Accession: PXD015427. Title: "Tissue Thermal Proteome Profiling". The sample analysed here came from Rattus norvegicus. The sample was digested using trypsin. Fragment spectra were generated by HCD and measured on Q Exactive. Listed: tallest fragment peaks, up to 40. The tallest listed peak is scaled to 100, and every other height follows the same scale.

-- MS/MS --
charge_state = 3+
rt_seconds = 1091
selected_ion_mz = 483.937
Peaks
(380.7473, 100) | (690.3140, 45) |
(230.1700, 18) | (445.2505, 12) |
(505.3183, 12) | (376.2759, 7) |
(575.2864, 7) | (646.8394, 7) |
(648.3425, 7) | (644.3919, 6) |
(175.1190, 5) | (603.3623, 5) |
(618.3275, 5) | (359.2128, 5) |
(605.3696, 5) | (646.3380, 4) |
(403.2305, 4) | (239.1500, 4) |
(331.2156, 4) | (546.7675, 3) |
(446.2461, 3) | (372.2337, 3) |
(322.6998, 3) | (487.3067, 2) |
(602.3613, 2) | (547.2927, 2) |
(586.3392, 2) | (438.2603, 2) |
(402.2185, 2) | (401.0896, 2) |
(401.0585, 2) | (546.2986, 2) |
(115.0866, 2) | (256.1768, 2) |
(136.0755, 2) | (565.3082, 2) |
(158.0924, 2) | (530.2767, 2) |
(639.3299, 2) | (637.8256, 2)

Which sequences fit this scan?
1) (+229.16)-ESEDVREK(+229.16) [confident]

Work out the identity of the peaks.
376.2759 y1 | 505.3183 y2 | 331.2156 y3^2 | 380.7473 y4^2 | 438.2603 y5^2 | 546.2986 y7^2 | 359.2128 b1 | 446.2461 b2 | 575.2864 b3 | 690.3140 b4 | 487.3067 y2-H2O | 644.3919 y3-NH3 | 322.6998 y3-NH3^2 | 372.2337 y4-NH3^2 | 547.2927 a3 | 256.1768 VR internal | 230.1700 tag ion